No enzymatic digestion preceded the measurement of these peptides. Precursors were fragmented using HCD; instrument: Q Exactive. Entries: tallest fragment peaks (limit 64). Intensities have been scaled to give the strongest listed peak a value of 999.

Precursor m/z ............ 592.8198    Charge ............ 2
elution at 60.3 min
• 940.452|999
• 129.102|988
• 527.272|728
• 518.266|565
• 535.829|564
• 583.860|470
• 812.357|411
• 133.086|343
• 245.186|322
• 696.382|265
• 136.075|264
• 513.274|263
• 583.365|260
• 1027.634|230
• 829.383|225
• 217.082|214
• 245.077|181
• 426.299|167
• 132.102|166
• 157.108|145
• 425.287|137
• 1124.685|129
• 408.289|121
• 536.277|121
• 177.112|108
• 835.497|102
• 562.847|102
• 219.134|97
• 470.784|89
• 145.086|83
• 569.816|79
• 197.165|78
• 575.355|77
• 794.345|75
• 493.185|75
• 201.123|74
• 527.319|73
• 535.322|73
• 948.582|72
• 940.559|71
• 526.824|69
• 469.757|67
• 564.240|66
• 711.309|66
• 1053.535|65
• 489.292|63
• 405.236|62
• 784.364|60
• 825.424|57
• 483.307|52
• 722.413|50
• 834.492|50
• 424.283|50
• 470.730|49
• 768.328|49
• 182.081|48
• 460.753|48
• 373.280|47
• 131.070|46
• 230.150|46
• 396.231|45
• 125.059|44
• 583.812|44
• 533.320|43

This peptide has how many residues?
It contains 9 residues.

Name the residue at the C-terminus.
That is leucine or isoleucine (L/I).

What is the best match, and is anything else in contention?
1) DEYRFTKLL 99%

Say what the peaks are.
b7	940.45
b8++	527.27
b8-H2O++	518.27
b6	812.36
y2	245.19
immonium Y	136.08
a2	217.08
b2	245.08
y1	132.10
y7++	470.78
b6-H2O	794.35
y7	940.56
b4	564.24
b5	711.31
b8	1053.54
a6	784.36
b7++	470.73
y3	373.28
int. TK	230.15
p-H2O++	583.81
int. RFTK	533.32

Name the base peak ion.
m/z 940.452: b7, the first 7 residues (DEYRFTK), charge 1+.

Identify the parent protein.
ATP-dependent clpX-like chaperone, mitochondrial (CLPX, O76031), residues 233 to 241.

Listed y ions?
y1, y2, y3 and y7.

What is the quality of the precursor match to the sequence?
The theoretical value, m/z 592.8191, yields a relative error of +1.1 ppm.